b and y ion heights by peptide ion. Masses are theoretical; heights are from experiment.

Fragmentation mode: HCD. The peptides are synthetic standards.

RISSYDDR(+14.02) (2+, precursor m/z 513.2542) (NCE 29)
189.135; 34 y1
304.162; 100 y2
419.188; 1 y3
607.320; 2 b5
722.347; 93 b6
756.316; 7 y6
837.374; 29 b7
869.400; 9 y7

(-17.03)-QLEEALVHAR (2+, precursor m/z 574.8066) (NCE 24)
175.119; 13 y1
225.123; 12 b2
246.156; 31 y2
333.706; 15 y6 2+
354.166; 29 b3
383.215; 100 y3
398.227; 28 y7 2+
462.749; 24 y8 2+
482.283; 84 y4
483.209; 40 b4
554.246; 89 b5
595.367; 64 y5
666.405; 39 y6
667.330; 38 b6
766.398; 14 b7
795.447; 19 y7
903.457; 13 b8
924.490; 3 y8
974.494; 6 b9

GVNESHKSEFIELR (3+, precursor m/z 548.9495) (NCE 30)
157.097; 21 b2
175.119; 6 y1
265.668; 2 y4 2+
271.140; 5 b3
288.203; 20 y2
339.203; 1 y5 2+
417.246; 15 y3
484.725; 4 b9 2+
511.287; 6 y8 2+
530.330; 15 y4
558.259; 2 b10 2+
579.817; 16 y9 2+
623.333; 27 y10 2+
677.398; 18 y5
687.854; 14 y11 2+
735.865; 10 b13 2+
744.876; 100 y12 2+
752.369; 2 b7
806.441; 7 y6
893.473; 28 y7
968.443; 1 b9
1021.568; 13 y8
1158.627; 2 y9
1245.659; 2 y10

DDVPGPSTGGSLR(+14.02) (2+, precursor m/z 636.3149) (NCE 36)
189.135; 10 y1
231.061; 30 b2
302.219; 1 y2
330.130; 5 b3
389.251; 2 y3
394.717; 69 y8 2+
423.227; 14 y9 2+
446.272; 9 y4
471.754; 81 y10 2+
503.294; 43 y5
521.288; 2 y11 2+
604.341; 45 y6
691.373; 46 y7
788.426; 48 y8
845.448; 93 y9
942.500; 100 y10

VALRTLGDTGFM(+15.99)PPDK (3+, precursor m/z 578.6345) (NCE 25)
147.113; 6 y1
171.113; 32 b2
302.144; 6 y5 2+
327.719; 4 b6 2+
356.229; 1 b7 2+
359.193; 5 y3
375.678; 12 y6 2+
404.189; 7 y7 2+
413.743; 15 b8 2+
440.298; 4 b4
454.713; 30 y8 2+
456.245; 83 y4
464.267; 27 b9 2+
492.777; 9 b10 2+
512.226; 2 y9 2+
541.346; 5 b5
566.311; 4 b11 2+
603.281; 44 y5
639.829; 4 b12 2+
654.430; 24 b6
711.451; 16 b7
725.853; 9 y13 2+
750.349; 44 y6
782.395; 100 y14 2+
807.371; 87 y7
817.914; 72 y15 2+
826.478; 58 b8
908.418; 17 y8
927.526; 16 b9
984.547; 25 b10
1023.445; 2 y9
1080.467; 10 y10
1131.616; 6 b11

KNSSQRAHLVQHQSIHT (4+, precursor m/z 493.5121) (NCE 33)
120.066; 44 y1
129.066; 2 y2 2+
243.145; 2 b2
257.124; 56 y2
341.521; 4 b9 3+
351.188; 2 b6 2+
361.683; 27 y6 2+
370.208; 4 y3
374.544; 4 b10 3+
425.712; 4 y7 2+
455.236; 40 b8 2+
457.241; 51 y4
462.916; 20 b12 3+
475.246; 7 y8 2+
505.603; 33 b13 3+
511.778; 60 b9 2+
531.788; 9 y9 2+
534.613; 58 b14 3+
547.957; 4 y14 3+
561.312; 64 b10 2+
572.308; 13 b15 3+
576.968; 42 y15 3+
585.299; 31 y5
600.318; 4 y10 2+
614.982; 100 y16 3+
617.994; 9 b16 3+
625.342; 56 b11 2+
693.871; 33 b12 2+
722.358; 29 y6
801.416; 4 b14 2+
821.432; 2 y14 2+
850.417; 7 y7
857.958; 9 b15 2+

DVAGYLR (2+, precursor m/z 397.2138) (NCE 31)
175.119; 15 y1
215.103; 20 b2
286.140; 1 b3
288.203; 3 y2
451.266; 4 y3
508.288; 27 y4
579.325; 100 y5

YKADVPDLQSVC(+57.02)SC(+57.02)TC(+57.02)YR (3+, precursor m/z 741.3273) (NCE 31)
175.119; 15 y1
292.166; 11 b2
338.182; 9 y2
363.203; 4 b3
380.149; 2 y5 2+
395.193; 5 b7 2+
423.665; 1 y6 2+
451.735; 4 b8 2+
478.230; 9 b4
498.213; 16 y3
503.681; 12 y7 2+
515.764; 2 b9 2+
559.280; 7 b10 2+
577.298; 43 b5
599.261; 21 y4
674.351; 2 b6
759.291; 26 y5
789.378; 28 b7
823.342; 3 y13 2+
846.323; 62 y6
902.462; 16 b8
1006.354; 100 y7
1030.520; 6 b9
1105.422; 19 y8
1117.552; 9 b10
1192.454; 32 y9
1216.621; 2 b11
1320.513; 4 y10

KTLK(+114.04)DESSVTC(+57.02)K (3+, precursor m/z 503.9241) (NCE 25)
147.113; 6 y1
230.150; 7 b2
254.133; 5 y4 2+
293.190; 14 b4 2+
297.649; 8 y5 2+
307.143; 13 y2
341.165; 14 y6 2+
343.234; 25 b3
350.703; 14 b5 2+
405.687; 2 y7 2+
408.191; 71 y3
415.224; 31 b6 2+
458.740; 28 b7 2+
502.256; 9 b8 2+
507.260; 51 y4
551.791; 5 b9 2+
584.269; 18 y9 2+
585.372; 12 b4
594.292; 92 y5
602.314; 2 b10 2+
640.811; 11 y10 2+
681.324; 100 y6
682.330; 30 b11 2+
691.335; 20 y11 2+
700.399; 16 b5
810.366; 12 y7
829.441; 19 b6
916.473; 8 b7
925.393; 20 y8
1003.505; 5 b8
1167.531; 2 y9